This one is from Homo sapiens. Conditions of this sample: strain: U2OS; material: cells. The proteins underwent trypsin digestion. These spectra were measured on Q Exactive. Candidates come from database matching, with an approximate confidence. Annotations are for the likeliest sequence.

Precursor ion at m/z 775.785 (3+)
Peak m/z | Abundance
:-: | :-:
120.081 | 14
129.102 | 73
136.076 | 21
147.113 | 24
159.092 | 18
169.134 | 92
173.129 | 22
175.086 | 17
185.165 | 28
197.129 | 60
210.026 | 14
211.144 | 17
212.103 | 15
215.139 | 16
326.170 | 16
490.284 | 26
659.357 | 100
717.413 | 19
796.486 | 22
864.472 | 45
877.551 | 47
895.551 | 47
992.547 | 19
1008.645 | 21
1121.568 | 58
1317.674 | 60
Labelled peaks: 147.113: y1 +K; 490.284: y4 +TLE; 717.413: y6 +VQ; 864.472: y7 +F; 992.547: y8 +Q; 1121.568: y9 +E; 659.357: y11 2+ +PV; 895.551: b9; 1008.645: b10 +I; 129.102: y1-H2O; 211.144: b4-NH3 2+; 877.551: b9-H2O; 185.165: a2; 169.134: internal PV-CO; 197.129: internal PV; 215.139: internal TL; 326.170: internal PVE; 120.081: imm. F
Proposed peptide: VLKPLLSGSIPVEQFVQTLEK (prob. 90%)
Molecular formula: C108H181N25O31
Cleavages seen: 8 of 20
From protein: Integrator complex subunit 9 (INTS9, Q9NV88)
Taxon: Homo sapiens